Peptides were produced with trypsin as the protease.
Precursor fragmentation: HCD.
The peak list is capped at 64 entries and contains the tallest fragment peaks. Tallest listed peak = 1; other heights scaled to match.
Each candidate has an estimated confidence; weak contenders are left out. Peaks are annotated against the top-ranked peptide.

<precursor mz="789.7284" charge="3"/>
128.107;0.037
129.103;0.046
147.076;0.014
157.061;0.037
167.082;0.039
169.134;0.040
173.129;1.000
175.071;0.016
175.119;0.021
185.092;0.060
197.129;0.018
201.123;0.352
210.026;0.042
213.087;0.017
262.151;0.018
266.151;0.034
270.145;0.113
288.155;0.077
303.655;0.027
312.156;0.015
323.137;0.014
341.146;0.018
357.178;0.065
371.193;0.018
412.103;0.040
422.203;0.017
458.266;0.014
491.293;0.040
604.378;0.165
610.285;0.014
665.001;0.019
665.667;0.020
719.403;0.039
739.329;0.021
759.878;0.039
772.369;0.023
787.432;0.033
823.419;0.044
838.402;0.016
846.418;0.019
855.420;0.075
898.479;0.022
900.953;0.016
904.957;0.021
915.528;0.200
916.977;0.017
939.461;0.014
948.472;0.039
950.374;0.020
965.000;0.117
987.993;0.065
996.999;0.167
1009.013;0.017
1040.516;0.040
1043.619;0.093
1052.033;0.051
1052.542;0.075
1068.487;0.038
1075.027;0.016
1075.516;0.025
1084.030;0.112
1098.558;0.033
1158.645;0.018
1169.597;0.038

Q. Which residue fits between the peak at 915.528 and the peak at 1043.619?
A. The residue mass of lysine (K) is 128.095, which matches the gap of 128.091.

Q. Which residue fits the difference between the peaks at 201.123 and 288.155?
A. The interval measures 87.032 and matches serine (S), residue mass 87.032.

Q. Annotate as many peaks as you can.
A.
- 491.293: y4
- 604.378: y5
- 719.403: y6
- 915.528: y8
- 458.266: y8^2+
- 1043.619: y9
- 1158.645: y10
- 855.420: y15^2+
- 904.957: y16^2+
- 948.472: y17^2+
- 996.999: y18^2+
- 1040.516: y19^2+
- 1084.030: y20^2+
- 201.123: b2
- 288.155: b3
- 129.103: y1-H2O
- 759.878: y13-NH3^2+
- 823.419: y15-CH4SO^2+
- 846.418: y15-H2O^2+
- 939.461: y17-H2O^2+
- 965.000: y18-CH4SO^2+
- 987.993: y18-H2O^2+
- 1052.033: y20-CH4SO^2+
- 1075.027: y20-H2O^2+
- 1075.516: y20-NH3^2+
- 270.145: b3-H2O
- 357.178: b4-H2O
- 173.129: a2
- 147.076: int SS-CO
- 157.061: int SS-H2O
- 167.082: int SP-H2O
- 169.134: int PV-CO
- 175.071: int SS
- 185.092: int SP
- 197.129: int PV
- 312.156: int PVD
- 371.193: int SPSV
- 1052.542: y20-CH4SO^2+ 13C

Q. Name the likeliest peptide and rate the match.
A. SISSPSVSSETM[+15.9949]DKPVDLSTRK
Certainty: secure
Also possible: n/a

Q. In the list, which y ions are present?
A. y4, y5, y6, y8, y9, y10, y15, y16, y17, y18, y19 and y20.

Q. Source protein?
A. E3 SUMO-protein ligase RanBP2 (RANBP2, P49792, Homo sapiens), residues 2802 to 2823.

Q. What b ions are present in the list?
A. b2 and b3.

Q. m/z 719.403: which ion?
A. The signal at m/z 719.403 corresponds to y6, namely the last 6 residues (DLSTRK), charge 1+.